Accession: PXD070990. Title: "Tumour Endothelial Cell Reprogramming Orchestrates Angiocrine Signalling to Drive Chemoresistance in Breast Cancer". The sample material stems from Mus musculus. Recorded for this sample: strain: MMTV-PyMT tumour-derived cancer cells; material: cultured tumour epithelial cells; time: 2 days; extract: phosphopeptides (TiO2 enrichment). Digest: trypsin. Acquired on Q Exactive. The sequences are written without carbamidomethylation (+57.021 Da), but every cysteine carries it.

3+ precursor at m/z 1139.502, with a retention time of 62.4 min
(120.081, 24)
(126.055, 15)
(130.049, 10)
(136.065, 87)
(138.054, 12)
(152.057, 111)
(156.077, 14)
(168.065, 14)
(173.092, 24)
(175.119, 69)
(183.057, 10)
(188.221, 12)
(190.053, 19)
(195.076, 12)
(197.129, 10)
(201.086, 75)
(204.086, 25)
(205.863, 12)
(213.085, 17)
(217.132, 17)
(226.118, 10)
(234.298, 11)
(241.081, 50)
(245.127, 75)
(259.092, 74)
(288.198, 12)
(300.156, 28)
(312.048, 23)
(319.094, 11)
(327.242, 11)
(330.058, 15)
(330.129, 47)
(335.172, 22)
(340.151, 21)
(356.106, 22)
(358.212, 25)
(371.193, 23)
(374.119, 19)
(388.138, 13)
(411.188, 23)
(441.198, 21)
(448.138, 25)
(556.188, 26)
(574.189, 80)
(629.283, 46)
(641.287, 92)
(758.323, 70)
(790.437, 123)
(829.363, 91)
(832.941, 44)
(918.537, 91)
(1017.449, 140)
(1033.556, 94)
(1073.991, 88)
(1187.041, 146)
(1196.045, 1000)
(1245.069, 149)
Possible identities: {"AEEEDLAAVPFLAS(ph)DNEEEEDDKGSTGSLIR": 0.90}
Mods: phosphorylation on S14
Calculated mass: 3415.4828 Da
Explained intensity: 69%
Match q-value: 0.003
Measured neutral mass: 3415.484 Da
Annotated peaks: y(22)-H3PO4++ = 1196.045 | y(19)-H3PO4++ = 1017.449 | y(8) = 790.437 | y(10) = 1033.556 | b(8) = 829.363 | y(9) = 918.537 | y(20)-H3PO4++ = 1073.991 | b(5) = 574.189 | int. PF = 245.127 | b(2) = 201.086 | int. EE = 259.092 | b(7) = 758.323 | y(1) = 175.119 | int. EE-H2O = 241.081 | b(3) = 330.129 | int. DLA = 300.156 | b(5)-H2O = 556.188 | y(7)-H2O++ = 358.212 | a(2) = 173.092 | immonium F = 120.081 | int. DLAA = 371.193 | int. EED-H2O = 356.106 | int. EED = 374.119 | int. PF-CO = 217.132 | y(2) = 288.198 | int. VP = 197.129